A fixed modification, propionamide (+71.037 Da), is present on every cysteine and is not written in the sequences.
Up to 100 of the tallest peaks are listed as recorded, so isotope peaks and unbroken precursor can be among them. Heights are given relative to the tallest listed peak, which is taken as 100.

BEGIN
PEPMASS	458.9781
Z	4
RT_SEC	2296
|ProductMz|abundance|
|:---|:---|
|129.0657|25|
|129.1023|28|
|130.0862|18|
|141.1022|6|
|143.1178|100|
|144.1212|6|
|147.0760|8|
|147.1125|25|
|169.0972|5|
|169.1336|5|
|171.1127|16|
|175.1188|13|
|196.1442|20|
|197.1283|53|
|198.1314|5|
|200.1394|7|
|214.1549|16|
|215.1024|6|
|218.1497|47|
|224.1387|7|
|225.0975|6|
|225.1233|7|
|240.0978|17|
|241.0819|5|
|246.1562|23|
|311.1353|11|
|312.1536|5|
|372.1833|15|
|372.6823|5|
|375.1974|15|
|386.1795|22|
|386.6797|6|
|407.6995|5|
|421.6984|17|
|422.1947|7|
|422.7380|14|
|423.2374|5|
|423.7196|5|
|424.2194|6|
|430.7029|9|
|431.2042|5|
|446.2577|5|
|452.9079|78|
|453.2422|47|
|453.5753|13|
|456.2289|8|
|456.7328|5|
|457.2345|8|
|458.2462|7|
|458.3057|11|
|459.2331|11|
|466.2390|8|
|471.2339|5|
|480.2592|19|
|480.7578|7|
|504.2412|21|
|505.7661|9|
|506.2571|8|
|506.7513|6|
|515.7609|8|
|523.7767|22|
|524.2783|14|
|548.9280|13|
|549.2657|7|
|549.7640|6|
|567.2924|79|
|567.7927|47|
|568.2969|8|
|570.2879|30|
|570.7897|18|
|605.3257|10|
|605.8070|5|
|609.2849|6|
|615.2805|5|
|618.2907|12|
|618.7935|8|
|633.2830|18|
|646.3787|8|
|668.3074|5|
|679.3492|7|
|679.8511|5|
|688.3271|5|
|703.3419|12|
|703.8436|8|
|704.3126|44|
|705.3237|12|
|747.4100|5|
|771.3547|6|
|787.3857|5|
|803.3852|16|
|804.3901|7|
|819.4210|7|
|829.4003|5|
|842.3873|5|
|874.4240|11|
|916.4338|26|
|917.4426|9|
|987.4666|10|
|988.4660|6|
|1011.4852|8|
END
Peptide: GIEQAVHSHAVAEEEAR [very strong, 99%]
Theoretical neutral mass: 1831.8813 Da | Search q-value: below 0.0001 | Observed mass: 1831.883 Da | Residues the ladder does not order: G1-I2, E3-Q4, A5-V6, H7-S8
Marked peaks: 143.1178 is a2, 704.3126 is y6, 246.1562 is y2, 504.2412 is y4, 633.2830 is y5, 803.3852 is y7, 171.1127 is b2, 375.1974 is y3, 175.1188 is y1, 703.3419 is y13^2, 618.2907 is y11^2, 874.4240 is y8, 703.8436 is y13^2+i, 618.7935 is y11^2+i, 1011.4852 is y9, 515.7609 is b10^2, 804.3901 is y7+i, 144.1212 is a2+i, 609.2849 is y11-H2O^2, 506.7513 is b10-H2O^2, 471.2339 is b9-H2O^2

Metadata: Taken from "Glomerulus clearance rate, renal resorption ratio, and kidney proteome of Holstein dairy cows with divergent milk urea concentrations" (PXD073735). The specimen is from Bos taurus. Recorded for this sample: strain: German Holstein; material: kidney cortex and medulla; medium: total mixed ration, 15% crude protein. Protein cleavage by trypsin. Measurements were performed with Q Exactive HF as the instrument.